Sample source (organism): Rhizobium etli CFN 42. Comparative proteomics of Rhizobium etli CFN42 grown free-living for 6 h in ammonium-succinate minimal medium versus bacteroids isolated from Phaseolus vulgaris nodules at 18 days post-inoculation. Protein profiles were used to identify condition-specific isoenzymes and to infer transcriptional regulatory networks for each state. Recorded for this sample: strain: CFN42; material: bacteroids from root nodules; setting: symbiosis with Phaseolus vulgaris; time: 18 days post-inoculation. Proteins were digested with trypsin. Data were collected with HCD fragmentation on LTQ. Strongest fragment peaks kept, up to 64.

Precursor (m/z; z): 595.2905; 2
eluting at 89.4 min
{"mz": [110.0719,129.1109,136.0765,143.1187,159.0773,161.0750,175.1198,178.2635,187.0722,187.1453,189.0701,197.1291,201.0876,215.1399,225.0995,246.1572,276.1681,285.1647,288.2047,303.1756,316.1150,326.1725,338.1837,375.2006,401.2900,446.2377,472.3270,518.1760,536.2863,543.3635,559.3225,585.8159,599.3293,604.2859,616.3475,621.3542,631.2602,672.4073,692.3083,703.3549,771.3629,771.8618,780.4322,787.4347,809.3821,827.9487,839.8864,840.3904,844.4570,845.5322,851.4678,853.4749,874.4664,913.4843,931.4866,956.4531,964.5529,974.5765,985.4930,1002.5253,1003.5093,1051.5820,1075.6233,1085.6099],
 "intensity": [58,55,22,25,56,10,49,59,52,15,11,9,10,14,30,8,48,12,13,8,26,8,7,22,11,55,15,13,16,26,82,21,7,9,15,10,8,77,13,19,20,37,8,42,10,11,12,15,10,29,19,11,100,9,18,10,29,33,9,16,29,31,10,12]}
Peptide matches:
1) DAESDIIAAER | confident
Modified residues: none; Precursor error: +3.5 ppm; Explained intensity: 40%; Bonds covered: 8 of 10; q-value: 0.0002; From protein: Hypothetical conserved membrane protein (RHE_CH02215, Q2K840); Observed mass: 1188.566 Da
Ion assignments: a2 (159.0773); y1 (175.1198); b2 (187.0722); b3 (316.1150); y3 (375.2006); y4 (446.2377); b5 (518.1760); y5 (559.3225); b6 (631.2602); y6 (672.4073); y7 (787.4347); y8 (874.4664); y9-H2O (985.4930); y9 (1003.5093)
Likely interfering peptide: HSIAYLLDTR (2+), giving b2 (225.0995); y2 (276.1681); b3 (338.1837); y6 (780.4322); y7 (851.4678); b8 (913.4843); y8 (964.5529); y9 (1051.5820)